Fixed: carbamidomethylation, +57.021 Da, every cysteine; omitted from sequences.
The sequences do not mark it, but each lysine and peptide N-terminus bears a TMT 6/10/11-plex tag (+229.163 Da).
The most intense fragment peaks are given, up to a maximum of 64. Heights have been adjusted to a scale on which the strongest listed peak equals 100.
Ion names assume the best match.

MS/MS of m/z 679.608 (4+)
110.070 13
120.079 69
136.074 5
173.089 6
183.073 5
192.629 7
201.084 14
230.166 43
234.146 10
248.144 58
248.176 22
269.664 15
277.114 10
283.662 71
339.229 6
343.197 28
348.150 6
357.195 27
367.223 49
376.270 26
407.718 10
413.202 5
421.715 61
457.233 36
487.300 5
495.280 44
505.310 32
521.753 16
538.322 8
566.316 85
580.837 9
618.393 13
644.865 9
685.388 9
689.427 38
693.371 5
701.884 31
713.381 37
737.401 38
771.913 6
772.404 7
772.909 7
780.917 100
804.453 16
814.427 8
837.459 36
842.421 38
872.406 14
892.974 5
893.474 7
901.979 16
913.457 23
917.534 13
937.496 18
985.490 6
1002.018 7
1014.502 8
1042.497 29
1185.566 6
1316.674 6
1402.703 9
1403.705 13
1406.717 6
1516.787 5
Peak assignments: 376.270 = y1; 505.310 = y2; 618.393 = y3; 689.427 = y4; 804.453 = y5; 917.534 = y6; 580.837 = y8 2+; 644.865 = y9 2+; 701.884 = y10 2+; 737.401 = y11 2+; 780.917 = y12 2+; 837.459 = y13 2+; 901.979 = y14 2+; 937.496 = y15 2+; 1002.018 = y16 2+; 367.223 = b1; 495.280 = b2; 248.144 = b2 2+; 566.316 = b3; 283.662 = b3 2+; 713.381 = b4; 357.195 = b4 2+; 842.421 = b5; 421.715 = b5 2+; 913.457 = b6; 457.233 = b6 2+; 1042.497 = b7; 521.753 = b7 2+; 487.300 = y2-H2O; 693.371 = y10-NH3 2+; 771.913 = y12-H2O 2+; 772.404 = y12-NH3 2+; 892.974 = y14-H2O 2+; 893.474 = y14-NH3 2+; 413.202 = b5-NH3 2+; 339.229 = a1; 538.322 = a3; 685.388 = a4; 814.427 = a5; 1014.502 = a7; 173.089 = EA-CO internal; 183.073 = EA-H2O internal; 201.084 = EA internal; 277.114 = FE internal; 348.150 = AFE internal; 110.070 = immonium H; 120.079 = immonium F; 230.166 = intact tag; 772.909 = y12-NH3 2+ isotope
Suggested sequence: HQAFEAELSANQSRIDALEK
Estimated probability: 99%
Formula: C112[13C]8H193N31[15N]2O38; Calculated mass: 2714.4393 Da; Cleavages seen: 18 of 19; Source protein: Spectrin alpha chain, non-erythrocytic 1 (Sptan1, P16546); Position in protein: 614-633; Taxon: Mus musculus; Observed mass: 2714.403 Da; Residues whose order the peaks leave open: S13-R14

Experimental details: The sample was sourced from Mus musculus. Conditions of this sample: run type: fraction series; material: striatum; mixed conditions: vehicle + L-dopa and sitagliptin + L-dopa; fraction: fraction 05. The protein sample was treated with trypsin for digestion. Instrument: Orbitrap Exploris 240; fragmentation: HCD.